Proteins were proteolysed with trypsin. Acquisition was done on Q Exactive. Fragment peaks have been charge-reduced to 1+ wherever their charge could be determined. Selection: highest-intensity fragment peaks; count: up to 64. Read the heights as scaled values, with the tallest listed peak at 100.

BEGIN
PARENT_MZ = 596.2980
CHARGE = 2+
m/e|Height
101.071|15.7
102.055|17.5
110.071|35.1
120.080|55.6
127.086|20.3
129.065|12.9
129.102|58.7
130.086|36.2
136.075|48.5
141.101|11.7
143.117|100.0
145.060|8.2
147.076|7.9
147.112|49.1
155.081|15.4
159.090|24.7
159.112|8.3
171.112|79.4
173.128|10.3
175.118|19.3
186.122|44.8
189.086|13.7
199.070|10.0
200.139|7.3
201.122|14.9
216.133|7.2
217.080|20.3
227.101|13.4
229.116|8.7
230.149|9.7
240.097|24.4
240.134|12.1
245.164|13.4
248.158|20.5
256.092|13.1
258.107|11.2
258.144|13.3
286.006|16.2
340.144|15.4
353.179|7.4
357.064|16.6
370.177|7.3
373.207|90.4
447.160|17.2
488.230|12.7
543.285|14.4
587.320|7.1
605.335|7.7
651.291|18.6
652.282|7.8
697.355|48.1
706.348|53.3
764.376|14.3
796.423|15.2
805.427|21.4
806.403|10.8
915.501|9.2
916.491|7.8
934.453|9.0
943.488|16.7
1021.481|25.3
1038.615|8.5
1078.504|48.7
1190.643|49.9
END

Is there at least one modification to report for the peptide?
No modifications to list.

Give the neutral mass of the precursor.
1190.581 Da, obtained as 2 × (m/z − 1.00728).

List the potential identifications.
AVEQLYDPEK
Probability: 0.99

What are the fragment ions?
147.11 → y1
373.21 → y3
488.23 → y4
651.29 → y5
764.38 → y6
1021.48 → y8
171.11 → b2
129.10 → y1-H2O
130.09 → y1-NH3
258.14 → y2-H2O
143.12 → a2
101.07 → Q immonium
102.06 → E immonium
136.08 → Y immonium

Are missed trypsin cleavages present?
Zero missed sites.

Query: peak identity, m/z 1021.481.
The ion y8 gives the peak at m/z 1021.481; it corresponds to the last 8 residues (EQLYDPEK), charge 1+.